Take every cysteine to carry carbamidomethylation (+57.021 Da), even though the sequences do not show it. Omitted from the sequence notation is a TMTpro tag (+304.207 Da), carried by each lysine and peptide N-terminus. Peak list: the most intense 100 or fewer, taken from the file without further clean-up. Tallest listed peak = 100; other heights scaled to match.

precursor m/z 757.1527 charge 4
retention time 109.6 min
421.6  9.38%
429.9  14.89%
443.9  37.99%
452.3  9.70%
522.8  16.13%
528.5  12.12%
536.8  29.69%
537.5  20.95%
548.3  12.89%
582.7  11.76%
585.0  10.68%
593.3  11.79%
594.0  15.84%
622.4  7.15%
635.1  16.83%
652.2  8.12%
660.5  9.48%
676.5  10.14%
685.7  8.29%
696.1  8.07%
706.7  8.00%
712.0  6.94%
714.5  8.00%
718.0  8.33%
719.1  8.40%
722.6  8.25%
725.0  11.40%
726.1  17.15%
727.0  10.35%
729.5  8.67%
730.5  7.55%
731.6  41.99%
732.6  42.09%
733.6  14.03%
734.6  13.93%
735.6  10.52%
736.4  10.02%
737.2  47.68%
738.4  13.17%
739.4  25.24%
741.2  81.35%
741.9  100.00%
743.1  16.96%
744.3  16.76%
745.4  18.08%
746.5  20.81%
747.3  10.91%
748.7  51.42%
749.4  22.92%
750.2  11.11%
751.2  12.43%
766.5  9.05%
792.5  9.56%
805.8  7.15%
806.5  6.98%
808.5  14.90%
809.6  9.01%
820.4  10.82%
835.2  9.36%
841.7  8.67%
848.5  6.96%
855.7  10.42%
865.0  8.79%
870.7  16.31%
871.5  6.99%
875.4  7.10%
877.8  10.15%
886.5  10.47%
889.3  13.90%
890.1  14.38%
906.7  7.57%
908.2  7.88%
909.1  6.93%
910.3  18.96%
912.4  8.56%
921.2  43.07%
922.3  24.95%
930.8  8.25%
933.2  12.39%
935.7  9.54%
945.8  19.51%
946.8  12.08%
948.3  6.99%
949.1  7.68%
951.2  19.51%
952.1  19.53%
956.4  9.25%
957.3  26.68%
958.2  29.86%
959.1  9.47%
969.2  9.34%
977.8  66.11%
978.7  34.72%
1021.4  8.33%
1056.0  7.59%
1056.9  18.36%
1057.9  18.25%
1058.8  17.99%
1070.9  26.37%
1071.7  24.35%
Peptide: VCANHWITTTM[Oxidation]NLKPLSGSDR
Confidence in the match: 99%
PTMs: oxidation on M11; Formula: C118[13C]14H215N33[15N]4O39S2; Monoisotopic mass: 3024.5770 Da; Precursor mass error: +1.5 ppm; Backbone bonds with an ion: 8 of 20; Measured neutral mass: 3024.582 Da; Residues the ladder does not order: V1-N4, T9-M11, L13-K14, P15-R21
Explained peaks:
b5^2+: 443.9
y10^2+: 696.1
y7: 731.6
b4: 749.4
y13^2+: 870.7
b12^2+: 875.4
b5: 886.5
y14^2+: 921.2
y15^2+: 977.8

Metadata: This one is from Homo sapiens. Experimental condition: strain: HEK293A; material: cells; extract: streptavidin pulldown of biotinylated proteins; multiplexed conditions: Galphaq(Q209L)-TurboID, Galphaq(wild type)-TurboID, TurboID-CaaX control. Digestion enzyme: trypsin. These are CID spectra acquired on Orbitrap Fusion. Fragment m/z values are accurate only to about 0.5.